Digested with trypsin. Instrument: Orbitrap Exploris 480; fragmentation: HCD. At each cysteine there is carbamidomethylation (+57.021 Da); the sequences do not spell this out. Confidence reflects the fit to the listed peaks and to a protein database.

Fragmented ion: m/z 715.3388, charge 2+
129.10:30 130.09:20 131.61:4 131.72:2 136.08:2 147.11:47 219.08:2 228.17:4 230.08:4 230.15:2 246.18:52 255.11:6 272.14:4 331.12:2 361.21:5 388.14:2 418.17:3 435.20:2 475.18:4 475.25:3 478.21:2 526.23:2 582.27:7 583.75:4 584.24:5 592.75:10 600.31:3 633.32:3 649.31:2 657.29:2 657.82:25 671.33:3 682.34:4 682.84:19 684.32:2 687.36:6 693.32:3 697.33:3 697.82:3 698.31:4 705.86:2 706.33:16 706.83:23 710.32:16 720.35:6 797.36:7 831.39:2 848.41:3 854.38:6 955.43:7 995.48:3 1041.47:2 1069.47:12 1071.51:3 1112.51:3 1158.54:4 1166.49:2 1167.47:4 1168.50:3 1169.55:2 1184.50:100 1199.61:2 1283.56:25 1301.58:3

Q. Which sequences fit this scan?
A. DRYFQSGTNDVK
Probability: 0.99
Other contenders: none

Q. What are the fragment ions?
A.
y1-H2O 129.10
y1-NH3 130.09
imm. Y 136.08
y1 147.11
y2-H2O 228.17
internal ND 230.08
y2 246.18
b2-NH3 255.11
b2 272.14
internal TND 331.12
y3 361.21
internal GTND 388.14
b3-NH3 418.17
b3 435.20
y4 475.25
b8++ 478.21
b9-H2O++ 526.23
b4 582.27
b10-H2O++ 583.75
b10-NH3++ 584.24
b10++ 592.75
y6 633.32
y11-NH3++ 649.31
y11++ 657.82
precursor-H2O++ 706.33
precursor-NH3++ 706.83
b5 710.32
y7 720.35
b6 797.36
y8-NH3 831.39
y8 848.41
b7 854.38
b8 955.43
y9 995.48
a9 1041.47
b9 1069.47
y10 1158.54
b10-H2O 1166.49
b10-NH3 1167.47
b10 1184.50
b11 1283.56

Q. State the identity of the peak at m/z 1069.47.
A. m/z 1069.47 is b9: the first 9 residues (DRYFQSGTN), charge 1+.

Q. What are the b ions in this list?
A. b2, b3, b4, b5, b6, b7, b8, b9, b10 and b11.

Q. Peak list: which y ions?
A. y1, y2, y3, y4, y6, y7, y8, y9, y10 and y11.